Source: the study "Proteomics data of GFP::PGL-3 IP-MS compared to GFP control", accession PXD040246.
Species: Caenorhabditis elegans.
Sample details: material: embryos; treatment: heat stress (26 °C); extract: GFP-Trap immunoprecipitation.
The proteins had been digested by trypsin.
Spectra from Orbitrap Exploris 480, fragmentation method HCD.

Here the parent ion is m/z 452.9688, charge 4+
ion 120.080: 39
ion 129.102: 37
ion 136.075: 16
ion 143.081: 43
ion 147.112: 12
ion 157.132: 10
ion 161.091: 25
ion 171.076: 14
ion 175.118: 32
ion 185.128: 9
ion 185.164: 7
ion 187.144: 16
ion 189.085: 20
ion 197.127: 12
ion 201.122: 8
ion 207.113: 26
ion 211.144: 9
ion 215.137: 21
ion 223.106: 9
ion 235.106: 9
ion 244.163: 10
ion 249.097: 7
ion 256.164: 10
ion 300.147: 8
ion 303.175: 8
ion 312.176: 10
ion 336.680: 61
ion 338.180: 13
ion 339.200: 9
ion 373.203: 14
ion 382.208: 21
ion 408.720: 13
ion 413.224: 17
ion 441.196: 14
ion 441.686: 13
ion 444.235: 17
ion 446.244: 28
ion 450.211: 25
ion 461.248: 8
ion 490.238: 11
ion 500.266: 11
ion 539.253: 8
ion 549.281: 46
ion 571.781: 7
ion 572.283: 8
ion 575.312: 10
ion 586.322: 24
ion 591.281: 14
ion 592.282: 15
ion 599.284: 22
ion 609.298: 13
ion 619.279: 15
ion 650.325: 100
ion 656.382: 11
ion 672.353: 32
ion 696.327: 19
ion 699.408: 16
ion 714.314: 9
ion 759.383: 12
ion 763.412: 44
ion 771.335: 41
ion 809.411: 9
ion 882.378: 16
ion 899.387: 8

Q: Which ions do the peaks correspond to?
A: 175.118 (y1 +R); 312.176 (y2 +H); 413.224 (y3 +T); 207.113 (y3++); 599.284 (y5 +GE); 300.147 (y5++); 714.314 (y6 +D); 771.335 (y7 +G); 899.387 (y8 +Q); 189.085 (b2 +TS); 882.378 (y8-NH3); 441.196 (y8-H2O++); 441.686 (y8-NH3++); 171.076 (b2-H2O); 161.091 (a2)

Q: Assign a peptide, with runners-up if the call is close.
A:
- TSESAHALIQGDGETHR	99%

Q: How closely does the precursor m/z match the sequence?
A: The computed m/z is 452.9685; the error is therefore +0.7 ppm.

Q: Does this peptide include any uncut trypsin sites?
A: None.